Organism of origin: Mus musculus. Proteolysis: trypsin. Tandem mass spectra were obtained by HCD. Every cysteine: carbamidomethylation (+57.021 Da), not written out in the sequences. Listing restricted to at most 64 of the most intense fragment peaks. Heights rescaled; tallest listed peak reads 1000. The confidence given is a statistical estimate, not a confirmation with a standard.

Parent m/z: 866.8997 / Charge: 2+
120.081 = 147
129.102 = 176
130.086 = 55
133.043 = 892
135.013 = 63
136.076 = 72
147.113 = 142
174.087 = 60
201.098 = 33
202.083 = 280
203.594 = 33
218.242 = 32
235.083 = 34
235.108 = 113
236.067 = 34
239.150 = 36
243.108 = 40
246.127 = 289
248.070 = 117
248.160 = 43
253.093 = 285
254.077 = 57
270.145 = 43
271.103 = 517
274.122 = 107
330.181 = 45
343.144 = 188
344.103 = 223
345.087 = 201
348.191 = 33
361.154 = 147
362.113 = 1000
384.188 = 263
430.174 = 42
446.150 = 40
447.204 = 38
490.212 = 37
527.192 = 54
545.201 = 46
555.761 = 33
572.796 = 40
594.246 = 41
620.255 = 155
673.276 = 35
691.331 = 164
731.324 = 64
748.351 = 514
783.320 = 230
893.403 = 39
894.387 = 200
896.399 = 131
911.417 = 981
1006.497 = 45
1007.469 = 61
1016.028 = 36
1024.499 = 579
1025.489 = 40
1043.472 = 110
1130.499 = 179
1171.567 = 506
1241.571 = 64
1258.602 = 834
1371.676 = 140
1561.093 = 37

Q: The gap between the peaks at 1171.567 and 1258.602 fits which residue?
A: Observed difference: 87.035. Matching residue: serine (S). Residue mass: 87.032.

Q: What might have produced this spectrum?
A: NSCISFIYGGCRGNK
ID confidence: 0.99

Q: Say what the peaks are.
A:
immonium F	120.081
y1-H2O	129.102
y1-NH3	130.086
immonium C(cam)	133.043
immonium Y	136.076
y1	147.113
a2	174.087
b2	202.083
int. SF	235.108
int. CI-CO	246.127
int. SC	248.070
int. CI	274.122
int. ISF-H2O	330.181
int. SCI-H2O	343.144
b3-H2O	344.103
b3-NH3	345.087
int. ISF	348.191
int. SCI	361.154
b3	362.113
b5-NH3	545.201
y6	691.331
y7-NH3	731.324
y7	748.351
y8-NH3	894.387
y8	911.417
y9-NH3	1007.469
y9	1024.499
y10	1171.567
y11-NH3	1241.571
y11	1258.602
y12	1371.676

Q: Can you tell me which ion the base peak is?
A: m/z 362.113: b3, the first 3 residues (NSC), charge 1+.

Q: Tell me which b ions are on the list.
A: b2 and b3.

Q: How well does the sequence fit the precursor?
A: Error in ppm: +1.6 (calculated m/z 866.8983).